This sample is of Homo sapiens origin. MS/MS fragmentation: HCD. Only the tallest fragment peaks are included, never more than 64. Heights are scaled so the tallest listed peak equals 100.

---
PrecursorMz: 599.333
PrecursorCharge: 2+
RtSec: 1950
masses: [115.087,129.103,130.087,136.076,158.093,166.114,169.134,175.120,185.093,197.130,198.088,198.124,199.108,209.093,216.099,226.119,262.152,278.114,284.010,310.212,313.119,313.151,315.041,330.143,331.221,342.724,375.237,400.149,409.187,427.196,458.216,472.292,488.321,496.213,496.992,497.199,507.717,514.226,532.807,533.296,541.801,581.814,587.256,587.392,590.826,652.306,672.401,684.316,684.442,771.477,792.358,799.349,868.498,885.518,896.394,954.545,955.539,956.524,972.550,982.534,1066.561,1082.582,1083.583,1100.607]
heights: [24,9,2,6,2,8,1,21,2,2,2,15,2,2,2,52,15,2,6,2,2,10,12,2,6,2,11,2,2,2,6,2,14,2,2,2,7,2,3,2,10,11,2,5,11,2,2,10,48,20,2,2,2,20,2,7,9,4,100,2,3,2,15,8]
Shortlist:
- PQSNSPVLLSR	near certain
PTMs: none | From protein: Abasic site processing protein HMCES (HMCES, Q96FZ2) | Residues: 46-56 | Taxon: Homo sapiens
Fragment matches: 158.093 [y1-NH3+]; 169.134 [int(PV-CO)]; 175.120 [y1+]; 185.093 [int(SP)]; 197.130 [int(PV)]; 198.088 [int(QS-H2O)]; 198.124 [a2+]; 209.093 [b2-NH3+]; 216.099 [int(QS)]; 226.119 [b2+]; 262.152 [y2+]; 310.212 [int(PVL)]; 313.151 [b3+]; 330.143 [int(QSN)]; 342.724 [y6++]; 375.237 [y3+]; 409.187 [b4-H2O+]; 427.196 [b4+]; 488.321 [y4+]; 496.213 [b5-H2O+]; 497.199 [b5-NH3+]; 514.226 [b5+]; 541.801 [y10-H2O++]; 587.392 [y5+]; 590.826 [parent-NH3++]; 684.442 [y6+]; 771.477 [y7+]; 868.498 [y8-NH3+]; 885.518 [y8+]; 954.545 [y9-H2O+]; 972.550 [y9+]; 1083.583 [y10-NH3+]; 1100.607 [y10+]